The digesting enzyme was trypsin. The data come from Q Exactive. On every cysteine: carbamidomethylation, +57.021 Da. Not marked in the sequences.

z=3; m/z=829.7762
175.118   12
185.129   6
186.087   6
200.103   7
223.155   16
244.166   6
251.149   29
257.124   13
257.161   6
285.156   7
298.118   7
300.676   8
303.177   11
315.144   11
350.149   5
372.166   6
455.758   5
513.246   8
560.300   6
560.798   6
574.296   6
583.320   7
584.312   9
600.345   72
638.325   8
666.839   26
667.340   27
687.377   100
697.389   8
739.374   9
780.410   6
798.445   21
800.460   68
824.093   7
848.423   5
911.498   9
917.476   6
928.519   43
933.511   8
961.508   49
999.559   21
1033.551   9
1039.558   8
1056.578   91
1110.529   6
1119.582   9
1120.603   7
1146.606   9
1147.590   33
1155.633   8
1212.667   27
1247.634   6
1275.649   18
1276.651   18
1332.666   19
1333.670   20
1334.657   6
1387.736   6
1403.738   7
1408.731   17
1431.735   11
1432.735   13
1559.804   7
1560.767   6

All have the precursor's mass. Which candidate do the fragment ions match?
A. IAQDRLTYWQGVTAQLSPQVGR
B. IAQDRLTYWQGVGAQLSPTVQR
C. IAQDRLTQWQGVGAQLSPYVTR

B (IAQDRLTYWQGVGAQLSPTVQR).

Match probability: 99%
Marked peaks: 175.118 is y1; 185.129 is b2; 186.087 is internal-QG; 200.103 is internal-AQ; 257.124 is internal-GAQ; 285.156 is internal-QGV; 300.676 is y5²⁺; 303.177 is y2; 315.144 is internal-WQ; 350.149 is internal-YW; 372.166 is internal-WQG; 455.758 is y8-H2O²⁺; 574.296 is b9²⁺; 583.320 is y5-NH3; 584.312 is b5; 600.345 is y5; 638.325 is b10²⁺; 666.839 is b11²⁺; 667.340 is b11²⁺ 13C; 687.377 is y6; 798.445 is b7; 800.460 is y7; 824.093 is precursor-NH3³⁺; 911.498 is y8-NH3; 928.519 is y8; 933.511 is a8; 961.508 is b8; 999.559 is y9; 1039.558 is y10-NH3; 1056.578 is y10; 1147.590 is b9; 1212.667 is y12; 1275.649 is b10; 1276.651 is b10 13C; 1332.666 is b11; 1333.670 is b11 13C; 1403.738 is a12; 1431.735 is b12; 1432.735 is b12 13C; 1559.804 is b14